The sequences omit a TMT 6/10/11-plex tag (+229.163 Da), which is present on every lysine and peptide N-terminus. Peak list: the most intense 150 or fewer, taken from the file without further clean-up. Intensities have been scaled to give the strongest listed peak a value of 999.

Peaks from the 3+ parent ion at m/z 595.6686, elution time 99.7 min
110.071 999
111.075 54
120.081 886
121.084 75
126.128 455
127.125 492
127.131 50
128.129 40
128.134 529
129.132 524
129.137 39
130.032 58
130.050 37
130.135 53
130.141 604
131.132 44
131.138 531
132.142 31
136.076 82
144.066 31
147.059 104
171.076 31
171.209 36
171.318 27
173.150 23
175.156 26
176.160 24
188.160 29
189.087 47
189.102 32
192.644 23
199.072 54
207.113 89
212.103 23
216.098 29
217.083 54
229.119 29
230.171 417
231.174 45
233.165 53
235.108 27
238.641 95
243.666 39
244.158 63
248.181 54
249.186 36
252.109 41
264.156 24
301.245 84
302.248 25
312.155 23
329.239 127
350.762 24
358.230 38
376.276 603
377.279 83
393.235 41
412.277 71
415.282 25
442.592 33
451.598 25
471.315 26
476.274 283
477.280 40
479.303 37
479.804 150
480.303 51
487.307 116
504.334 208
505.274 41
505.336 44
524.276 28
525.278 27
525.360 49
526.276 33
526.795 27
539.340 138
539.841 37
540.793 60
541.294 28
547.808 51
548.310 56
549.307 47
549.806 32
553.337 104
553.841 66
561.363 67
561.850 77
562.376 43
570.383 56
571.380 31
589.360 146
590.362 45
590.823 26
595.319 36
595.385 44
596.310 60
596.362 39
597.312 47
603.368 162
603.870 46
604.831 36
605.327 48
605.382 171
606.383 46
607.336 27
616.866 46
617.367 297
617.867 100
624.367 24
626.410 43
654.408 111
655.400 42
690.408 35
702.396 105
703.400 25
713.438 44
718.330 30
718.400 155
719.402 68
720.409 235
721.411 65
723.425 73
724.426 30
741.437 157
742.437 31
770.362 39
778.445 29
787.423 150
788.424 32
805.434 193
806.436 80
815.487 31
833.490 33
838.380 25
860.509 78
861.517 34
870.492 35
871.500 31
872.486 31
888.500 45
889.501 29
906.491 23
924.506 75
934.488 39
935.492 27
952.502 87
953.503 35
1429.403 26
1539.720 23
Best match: VM(+15.99)LESFIDTQK, very strong, 99%
PTMs: oxidation on M2; Molecular formula: C74[13C]8H135N15[15N]2O24S; Calculated mass: 1783.9796 Da; Precursor mass error: +2.5 ppm; Bonds covered: 10 of 10; Protein match: DNA replication licensing factor MCM2 (MCM2, P49736); Protein's organism: Homo sapiens; Order not fixed by the main ion series: none
Matched peaks:
- F immonium, 120.081
- tag reporter, 130.141
- y1, 376.276
- tag reporter, 131.138
- tag reporter, 128.134
- tag reporter, 129.132
- tag reporter, 127.125
- tag reporter, 126.128
- cleaved tag, 230.171
- b2, 476.274
- y4, 720.409
- y2, 504.334
- b5, 805.434
- y3, 605.382
- b5-CH4SO, 741.437
- b4, 718.400
- b5-H2O, 787.423
- b3, 589.360
- b1, 329.239
- y2-NH3, 487.307
- y4-H2O, 702.396
- SF-CO internal, 207.113
- b6, 952.502
- a1, 301.245
- y1 iso1, 377.279
- b5 iso1, 806.436
- F immonium iso1, 121.084
- a6, 924.506
- b2-CH4SO, 412.277
- b4 iso1, 719.402
- a3, 561.363
- y4 iso1, 721.411
- y2-NH3²⁺, 244.158
- ES-H2O internal, 199.072
- ES internal, 217.083
- tag reporter, 130.135
- tag reporter, 127.131
- b3-CH4SO, 525.360
- ES-CO internal, 189.087
- y3 iso1, 606.383
- cleaved tag iso1, 231.174
- b6-CH4SO, 888.500
- b3 iso1, 590.362
- y2 iso1, 505.336
- tag reporter, 131.132
- tag reporter, 128.129
- b2 iso1, 477.280
- b6-H2O, 934.488
- tag reporter, 129.137
- b6 iso1, 953.503
- a4, 690.408
- y5, 833.490
- b5-H2O iso1, 788.424
- b5-CH4SO iso1, 742.437
- y5-H2O, 815.487
- tag reporter iso1, 132.142
- b6-CH4SO iso1, 889.501
- ID internal, 229.119
- SF internal, 235.108
- b6-H2O iso1, 935.492
- a1 iso1, 302.248
- y4-H2O iso1, 703.400

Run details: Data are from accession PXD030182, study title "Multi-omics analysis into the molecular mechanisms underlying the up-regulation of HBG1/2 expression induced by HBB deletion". Material from Homo sapiens was analysed. Conditions of this sample: strain: HUDEP2; material: cells; mixed conditions: wild type and HBB knockout. The proteins had been digested by trypsin. Fragmentation: HCD; instrument: LTQ Orbitrap.